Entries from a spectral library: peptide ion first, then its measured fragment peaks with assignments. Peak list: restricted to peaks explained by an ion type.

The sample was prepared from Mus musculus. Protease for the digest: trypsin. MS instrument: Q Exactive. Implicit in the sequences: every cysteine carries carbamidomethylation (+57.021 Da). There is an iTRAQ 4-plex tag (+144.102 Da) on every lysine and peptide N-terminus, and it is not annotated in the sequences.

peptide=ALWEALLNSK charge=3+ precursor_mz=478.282
145.109 / 372 <intact tag>; 157.133 / 504 <internal AL-CO>; 159.092 / 139 <Imm-W>; 185.128 / 215 <internal AL>; 188.151 / 74 <a1>
216.146 / 207 <b1>; 228.134 / 113 <internal LN>; 291.214 / 999 <y1>; 301.235 / 65 <a2>; 329.230 / 400 <b2>
360.236 / 75 <y2-H2O>; 378.247 / 486 <y2>; 474.277 / 75 <y3-H2O>; 475.263 / 274 <y3-NH3>; 487.315 / 188 <a3>
492.290 / 672 <y3>; 515.307 / 244 <b3>; 588.347 / 104 <y4-NH3>; 605.374 / 249 <y4>; 644.353 / 837 <b4>
715.390 / 759 <b5>; 828.473 / 81 <b6>
Estimated probability: 90%

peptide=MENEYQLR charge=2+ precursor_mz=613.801
136.076 / 488 <Imm-Y>; 145.108 / 924 <intact tag>; 158.092 / 262 <y1-NH3>; 175.119 / 999 <y1>; 248.154 / 155 <a1>
271.177 / 179 <y2-NH3>; 276.150 / 205 <b1>; 288.203 / 165 <y2>; 405.193 / 111 <b2>; 519.237 / 209 <b3>
579.326 / 432 <y4>; 605.290 / 132 <prec-NH3++>; 620.283 / 156 <a4>; 648.279 / 598 <b4>; 708.370 / 144 <y5>
805.384 / 102 <y6-NH3>; 811.342 / 258 <b5>; 822.411 / 444 <y6>; 933.444 / 119 <y7-H2O>; 939.401 / 143 <b6>
951.453 / 707 <y7>
Estimated probability: 99%

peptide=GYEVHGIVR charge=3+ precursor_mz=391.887
102.055 / 41 <Imm-E>; 110.071 / 999 <Imm-H>; 112.087 / 32 <Imm-R-NH3>; 136.076 / 117 <Imm-Y>; 143.118 / 98 <internal GI-CO>
145.109 / 181 <intact tag>; 158.093 / 124 <y1-NH3>; 171.113 / 72 <internal GI>; 174.136 / 51 <a1>; 175.119 / 535 <y1>
195.088 / 90 <internal HG>; 202.130 / 198 <b1>; 257.161 / 180 <y2-NH3>; 270.181 / 27 <internal GIV>; 274.187 / 67 <y2>
291.180 / 110 <y5++>; 308.172 / 76 <internal HGI>; 337.199 / 172 <a2>; 365.194 / 281 <b2>; 365.686 / 38 <b5++>
387.271 / 58 <y3>; 407.240 / 28 <internal VHGI>; 427.267 / 39 <y4-NH3>; 444.293 / 597 <y4>; 466.242 / 230 <a3>
494.237 / 678 <b3>; 565.310 / 52 <a4>; 581.352 / 106 <y5>; 593.306 / 117 <b4>
Estimated probability: 99%

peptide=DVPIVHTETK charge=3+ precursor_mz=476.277
110.071 / 334 <Imm-H>; 145.108 / 314 <intact tag>; 260.136 / 84 <b1>; 291.215 / 603 <y1>; 341.193 / 61 <b2-H2O>
359.204 / 999 <b2>; 371.204 / 57 <y5-H2O++>; 392.263 / 139 <y2>; 456.257 / 101 <b3>; 503.297 / 43 <y3-H2O>
521.307 / 61 <y3>; 569.343 / 161 <b4>; 622.352 / 150 <y4>; 668.411 / 50 <b5>; 759.413 / 40 <y5>
Estimated probability: 99%

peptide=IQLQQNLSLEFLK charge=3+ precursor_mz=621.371
101.071 / 152 <Imm-Q>; 102.055 / 98 <Imm-E>; 120.081 / 398 <Imm-F>; 145.108 / 203 <intact tag>; 258.192 / 121 <b1>
291.214 / 999 <y1>; 330.164 / 86 <internal SLE>; 386.252 / 422 <b2>; 404.299 / 496 <y2>; 471.340 / 90 <a3>
499.336 / 476 <b3>; 551.368 / 568 <y3>; 627.395 / 565 <b4>; 662.398 / 134 <y4-H2O>; 680.411 / 368 <y4>
755.454 / 316 <b5>; 793.493 / 235 <y5>; 869.497 / 355 <b6>; 880.527 / 310 <y6>; 982.578 / 78 <b7>
1051.599 / 94 <b8-H2O>
Estimated probability: 99%